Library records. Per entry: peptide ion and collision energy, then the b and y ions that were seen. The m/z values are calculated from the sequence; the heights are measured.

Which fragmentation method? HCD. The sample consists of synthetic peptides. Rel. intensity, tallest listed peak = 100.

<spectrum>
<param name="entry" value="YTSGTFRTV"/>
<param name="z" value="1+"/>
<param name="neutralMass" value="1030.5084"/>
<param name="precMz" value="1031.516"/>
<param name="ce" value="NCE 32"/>
<mass>219.134 265.118 375.235 409.172 510.219 522.303 657.288 680.373 767.405 813.389 868.452 914.437</mass>
<abundance>7 21 14 7 17 22 14 16 23 100 14 36</abundance>
<ann>"y2" "b2" "y3" "b4" "b5" "y4" "b6" "y6" "y7" "b7" "y8" "b8"</ann>
</spectrum>

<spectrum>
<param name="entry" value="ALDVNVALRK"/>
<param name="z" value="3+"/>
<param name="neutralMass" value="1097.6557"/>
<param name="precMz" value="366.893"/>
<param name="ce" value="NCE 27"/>
<mass>147.113 185.128 244.171 293.705 300.155 303.214 350.727 399.224 400.261 416.298 457.775 487.335 513.267 514.317 586.404 612.335 700.446 799.515 914.542</mass>
<abundance>4 23 2 3 7 7 33 2 27 26 75 100 3 21 44 2 92 7 5</abundance>
<ann>"y1" "b2" "y4(2+)" "y5(2+)" "b3" "y2" "y6(2+)" "b4" "y7(2+)" "y3" "y8(2+)" "y4" "b5" "y9(2+)" "y5" "b6" "y6" "y7" "y8"</ann>
</spectrum>

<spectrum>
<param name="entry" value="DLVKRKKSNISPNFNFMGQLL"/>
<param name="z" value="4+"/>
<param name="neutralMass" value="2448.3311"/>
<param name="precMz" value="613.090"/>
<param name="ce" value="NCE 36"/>
<mass>132.102 229.118 245.186 328.187 423.926 434.790 456.282 494.291 535.327 543.314 581.328 591.870 612.383 613.326 630.351 635.385 674.031 683.912 693.039 735.725 740.933 814.468 871.489 945.023 997.536 1010.543 1039.054 1103.083 1182.732</mass>
<abundance>100 17 38 2 7 3 8 13 3 14 34 18 5 97 34 59 3 8 10 6 82 48 99 58 5 10 14 13 3</abundance>
<ann>"y1" "b2" "y2" "b3" "b11(3+)" "b7(2+)" "b4" "b13(3+)" "b9(2+)" "b14(3+)" "b15(3+)" "b10(2+)" "b5" "y16(3+)" "b16(3+)" "b11(2+)" "b17(3+)" "b12(2+)" "b18(3+)" "b19(3+)" "b13(2+)" "b14(2+)" "b15(2+)" "b16(2+)" "y17(2+)" "b17(2+)" "b18(2+)" "b19(2+)" "b10"</ann>
</spectrum>

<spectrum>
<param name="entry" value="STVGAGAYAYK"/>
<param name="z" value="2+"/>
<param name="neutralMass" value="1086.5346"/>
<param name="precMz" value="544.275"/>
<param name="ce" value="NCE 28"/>
<mass>147.113 189.087 288.155 310.176 345.177 372.190 381.213 450.235 544.277 615.314 672.335 743.372 800.394 899.462</mass>
<abundance>4 23 1 7 4 2 6 7 6 4 29 19 100 39</abundance>
<ann>"y1" "b2" "b3" "y2" "b4" "y7(2+)" "y3" "y9(2+)" "y4" "y5" "y6" "y7" "y8" "y9"</ann>
</spectrum>

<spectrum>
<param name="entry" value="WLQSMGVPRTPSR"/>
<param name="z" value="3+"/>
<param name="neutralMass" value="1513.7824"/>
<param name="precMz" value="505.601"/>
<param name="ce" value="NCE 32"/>
<mass>175.119 300.171 357.206 359.204 435.251 460.251 500.771 544.287 608.317 664.859 670.843 713.405</mass>
<abundance>7 5 4 1 9 1 6 45 100 57 3 1</abundance>
<ann>"y1" "b2" "y6(2+)" "y3" "y8(2+)" "y4" "y9(2+)" "y10(2+)" "y11(2+)" "y12(2+)" "b12(2+)" "y6"</ann>
</spectrum>

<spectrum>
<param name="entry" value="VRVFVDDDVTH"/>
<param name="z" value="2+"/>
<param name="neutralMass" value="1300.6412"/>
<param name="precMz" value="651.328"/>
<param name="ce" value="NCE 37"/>
<mass>156.077 256.177 257.124 356.193 358.708 502.314 586.247 601.382 716.409 831.436 946.463 1045.531 1146.579</mass>
<abundance>100 4 32 4 2 4 3 4 17 18 84 11 9</abundance>
<ann>"y1" "b2" "y2" "y3" "b6(2+)" "b4" "y5" "b5" "b6" "b7" "b8" "b9" "b10"</ann>
</spectrum>

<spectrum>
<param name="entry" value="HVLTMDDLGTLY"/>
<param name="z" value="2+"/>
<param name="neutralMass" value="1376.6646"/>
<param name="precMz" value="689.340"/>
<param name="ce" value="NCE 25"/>
<mass>182.081 237.135 295.165 350.219 396.213 406.684 451.266 453.234 463.226 491.737 542.261 566.318 582.307 598.803 697.334 812.361 925.445 982.466 1083.514 1196.598</mass>
<abundance>29 11 60 6 2 6 4 4 33 27 35 1 6 4 7 51 34 39 100 17</abundance>
<ann>"y1" "b2" "y2" "b3" "y3" "b7(2+)" "b4" "y4" "b8(2+)" "b9(2+)" "b10(2+)" "y5" "b5" "b11(2+)" "b6" "b7" "b8" "b9" "b10" "b11"</ann>
</spectrum>